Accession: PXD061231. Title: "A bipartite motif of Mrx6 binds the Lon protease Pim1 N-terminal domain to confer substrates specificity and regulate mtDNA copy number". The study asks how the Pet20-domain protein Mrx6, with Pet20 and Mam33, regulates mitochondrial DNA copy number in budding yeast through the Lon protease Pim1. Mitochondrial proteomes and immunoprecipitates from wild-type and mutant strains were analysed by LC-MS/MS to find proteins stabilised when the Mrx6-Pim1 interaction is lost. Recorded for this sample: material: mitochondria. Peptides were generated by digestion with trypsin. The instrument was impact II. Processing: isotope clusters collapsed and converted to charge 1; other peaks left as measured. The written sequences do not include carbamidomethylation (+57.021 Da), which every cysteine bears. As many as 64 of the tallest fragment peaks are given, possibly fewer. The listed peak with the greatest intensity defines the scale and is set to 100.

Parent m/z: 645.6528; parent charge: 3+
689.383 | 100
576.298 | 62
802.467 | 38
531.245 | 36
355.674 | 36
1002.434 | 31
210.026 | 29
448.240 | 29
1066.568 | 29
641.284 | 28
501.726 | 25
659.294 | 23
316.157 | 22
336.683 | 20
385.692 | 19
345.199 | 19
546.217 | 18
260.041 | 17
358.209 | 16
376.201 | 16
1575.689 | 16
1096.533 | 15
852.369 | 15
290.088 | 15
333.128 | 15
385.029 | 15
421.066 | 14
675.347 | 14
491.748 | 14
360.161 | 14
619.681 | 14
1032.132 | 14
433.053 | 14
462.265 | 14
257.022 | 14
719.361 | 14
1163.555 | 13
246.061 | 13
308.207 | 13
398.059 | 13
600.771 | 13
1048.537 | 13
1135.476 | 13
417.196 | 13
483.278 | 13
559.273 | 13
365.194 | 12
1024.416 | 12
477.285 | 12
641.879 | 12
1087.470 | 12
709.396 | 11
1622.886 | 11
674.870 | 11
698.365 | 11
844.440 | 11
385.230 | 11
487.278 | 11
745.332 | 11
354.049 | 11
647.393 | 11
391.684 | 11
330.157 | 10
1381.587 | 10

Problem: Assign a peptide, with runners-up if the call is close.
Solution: ITSDNQLDDMILQATEK - 99%

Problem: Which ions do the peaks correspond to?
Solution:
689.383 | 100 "y6"
576.298 | 62 "y5"
802.467 | 38 "y7"
531.245 | 36 "b5"
355.674 | 36 "?"
1002.434 | 31 "b9"
210.026 | 29 "?"
448.240 | 29 "y4"
1066.568 | 29 "?"
641.284 | 28 "b6-H2O"
501.726 | 25 "?"
659.294 | 23 "b6"
316.157 | 22 "?"
336.683 | 20 "y6-NH3^2"
385.692 | 19 "?"
345.199 | 19 "y6^2"
546.217 | 18 "?"
260.041 | 17 "?"
358.209 | 16 "?"
376.201 | 16 "?"
1575.689 | 16 "?"
1096.533 | 15 "?"
852.369 | 15 "?"
290.088 | 15 "?"
333.128 | 15 "?"
385.029 | 15 "?"
421.066 | 14 "?"
675.347 | 14 "?"
491.748 | 14 "?"
360.161 | 14 "int(DMI)"
619.681 | 14 "?"
1032.132 | 14 "?"
433.053 | 14 "?"
462.265 | 14 "?"
257.022 | 14 "?"
719.361 | 14 "?"
1163.555 | 13 "y10"
246.061 | 13 "?"
308.207 | 13 "?"
398.059 | 13 "?"
600.771 | 13 "?"
1048.537 | 13 "y9"
1135.476 | 13 "?"
417.196 | 13 "b4"
483.278 | 13 "?"
559.273 | 13 "y5-NH3"
365.194 | 12 "?"
1024.416 | 12 "?"
477.285 | 12 "?"
641.879 | 12 "?"
1087.470 | 12 "?"
709.396 | 11 "?"
1622.886 | 11 "?"
674.870 | 11 "?"
698.365 | 11 "?"
844.440 | 11 "?"
385.230 | 11 "?"
487.278 | 11 "?"
745.332 | 11 "?"
354.049 | 11 "?"
647.393 | 11 "?"
391.684 | 11 "?"
330.157 | 10 "?"
1381.587 | 10 "?"

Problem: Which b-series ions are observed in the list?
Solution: b4, b5, b6 and b9.

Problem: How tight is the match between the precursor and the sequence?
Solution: The expected m/z is 645.6507, making the error +3.3 ppm.